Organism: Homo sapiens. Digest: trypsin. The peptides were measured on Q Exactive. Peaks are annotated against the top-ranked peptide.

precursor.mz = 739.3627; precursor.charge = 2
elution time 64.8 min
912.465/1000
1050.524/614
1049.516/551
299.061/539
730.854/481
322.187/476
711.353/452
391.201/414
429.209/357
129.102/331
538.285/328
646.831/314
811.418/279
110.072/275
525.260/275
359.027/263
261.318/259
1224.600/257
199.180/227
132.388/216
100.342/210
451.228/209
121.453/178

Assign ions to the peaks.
{"y2 +FR": 322.19, "y3 +E": 451.23, "y6 +NFV": 811.42, "y7 +T": 912.47, "y8 +H": 1049.52, "y8++": 525.26, "b3 +DAK(+114.04)": 429.21, "prec-NH3++": 730.85, "imm(H)": 110.07, "y8 iso1": 1050.52}

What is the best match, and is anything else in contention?
DAK(+114.04)HTNFVEFR
Certainty: almost certain
Other contenders: none close

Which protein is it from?
AP-2 complex subunit sigma (AP2S1, P53680), residues 43 to 53.

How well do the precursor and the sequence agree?
Calculation gives m/z 739.3628, hence an error of -0.1 ppm.